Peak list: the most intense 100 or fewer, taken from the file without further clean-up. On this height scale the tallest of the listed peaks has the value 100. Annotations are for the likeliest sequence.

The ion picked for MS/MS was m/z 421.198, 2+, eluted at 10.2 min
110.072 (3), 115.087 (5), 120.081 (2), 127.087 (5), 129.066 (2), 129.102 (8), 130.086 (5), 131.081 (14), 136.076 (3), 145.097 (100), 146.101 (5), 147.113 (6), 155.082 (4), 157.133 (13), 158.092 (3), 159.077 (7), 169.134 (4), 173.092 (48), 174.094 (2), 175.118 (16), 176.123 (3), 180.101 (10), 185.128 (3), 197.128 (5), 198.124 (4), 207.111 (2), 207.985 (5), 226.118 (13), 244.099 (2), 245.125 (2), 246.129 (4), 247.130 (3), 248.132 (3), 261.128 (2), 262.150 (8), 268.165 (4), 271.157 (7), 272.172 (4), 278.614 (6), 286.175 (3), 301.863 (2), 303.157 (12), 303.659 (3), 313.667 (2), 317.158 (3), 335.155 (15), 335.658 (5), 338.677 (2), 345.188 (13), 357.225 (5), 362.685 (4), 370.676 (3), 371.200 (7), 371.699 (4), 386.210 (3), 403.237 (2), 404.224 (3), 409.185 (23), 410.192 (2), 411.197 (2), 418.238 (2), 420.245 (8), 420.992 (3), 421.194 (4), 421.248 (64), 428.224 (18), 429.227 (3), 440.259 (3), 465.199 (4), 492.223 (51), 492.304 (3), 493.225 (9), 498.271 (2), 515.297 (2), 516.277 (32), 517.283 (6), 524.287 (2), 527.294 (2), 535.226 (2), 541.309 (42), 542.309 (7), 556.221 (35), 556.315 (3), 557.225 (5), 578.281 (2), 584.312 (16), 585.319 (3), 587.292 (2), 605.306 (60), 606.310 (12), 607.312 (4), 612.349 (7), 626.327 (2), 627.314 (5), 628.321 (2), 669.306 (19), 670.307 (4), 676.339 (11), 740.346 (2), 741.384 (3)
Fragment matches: y1+ +R (175.118) | y2+ +S (262.150) | y3+ +M(+15.99) (409.185) | y4+ +M(+15.99) (556.221) | y4++ (278.614) | y5+ +L (669.306) | y5++ (335.155) | y6+ +A (740.346) | y6++ (370.676) | b2+ +TA (173.092) | b3+ +L (286.175) | y1-NH3+ (158.092) | y2-NH3+ (245.125) | y3-CH4SO+ (345.188) | y4-CH4SO+ (492.223) | y5-CH4SO+ (605.306) | y5-CH4SO++ (303.157) | y6-CH4SO+ (676.339) | y6-CH4SO++ (338.677) | b2-H2O+ (155.082) | b3-H2O+ (268.165) | a2+ (145.097) | a2+ iso1 (146.101) | b2+ iso1 (174.094) | y1+ iso1 (176.123) | y5-CH4SO++ iso1 (303.659) | y5++ iso1 (335.658) | y3+ iso1 (410.192) | y4-CH4SO+ iso1 (493.225) | y4+ iso1 (557.225) | y5-CH4SO+ iso1 (606.310) | y5-CH4SO+ iso2 (607.312) | y5+ iso1 (670.307)
Candidate sequences:
1. TALM(+15.99)M(+15.99)SR, probability 0.99
Formula: C32H60N10O12S2
Bond coverage: 6 of 6
Observed mass: 840.381 Da
Order not shown by the fragments: none

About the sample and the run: Cleaved with trypsin. Note that the data were acquired on Q Exactive with HCD fragmentation.